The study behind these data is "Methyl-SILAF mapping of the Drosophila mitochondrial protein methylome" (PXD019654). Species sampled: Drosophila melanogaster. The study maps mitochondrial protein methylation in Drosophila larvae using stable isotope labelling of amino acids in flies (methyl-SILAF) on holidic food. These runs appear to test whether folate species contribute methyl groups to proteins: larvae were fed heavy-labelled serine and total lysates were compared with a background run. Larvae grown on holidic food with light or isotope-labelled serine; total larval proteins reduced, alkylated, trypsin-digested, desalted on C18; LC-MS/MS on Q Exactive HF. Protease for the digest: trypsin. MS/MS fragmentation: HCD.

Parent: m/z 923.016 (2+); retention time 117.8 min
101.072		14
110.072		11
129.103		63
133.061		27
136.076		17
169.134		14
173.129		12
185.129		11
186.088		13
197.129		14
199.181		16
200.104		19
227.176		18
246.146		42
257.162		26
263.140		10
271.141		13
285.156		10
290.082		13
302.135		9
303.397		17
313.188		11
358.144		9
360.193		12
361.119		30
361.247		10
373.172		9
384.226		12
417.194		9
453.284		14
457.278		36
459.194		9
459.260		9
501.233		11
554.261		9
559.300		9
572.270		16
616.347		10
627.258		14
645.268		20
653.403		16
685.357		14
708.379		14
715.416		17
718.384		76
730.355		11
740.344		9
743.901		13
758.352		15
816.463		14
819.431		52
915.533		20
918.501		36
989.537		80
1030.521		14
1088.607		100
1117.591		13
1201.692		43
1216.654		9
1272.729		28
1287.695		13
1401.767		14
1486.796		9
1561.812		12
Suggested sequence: TVKQPVYVSDVAQAIIN (prob. 0.99)
PTMs: none
Formula: C83H137N21O26
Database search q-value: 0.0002
Precursor neutral mass: 1844.017 Da
Specificity: one end was not made by the enzyme
Fragment assignments: immonium Q = 101.072 | y(1) = 133.061 | immonium Y = 136.076 | a(2) = 173.129 | y(2) = 246.146 | internal AQA = 271.141 | internal VSD = 302.135 | internal QAI = 313.188 | internal PVY = 360.193 | internal SDVA = 373.172 | internal AQAI = 384.226 | internal VKQP = 453.284 | b(4) = 457.278 | internal PVYV = 459.260 | b(10)^2+ = 559.300 | b(6) = 653.403 | b(13)^2+ = 708.379 | b(14)^2+ = 743.901 | b(7) = 816.463 | b(8) = 915.533 | b(10) = 1117.591 | b(11) = 1216.654 | b(12) = 1287.695 | b(14) = 1486.796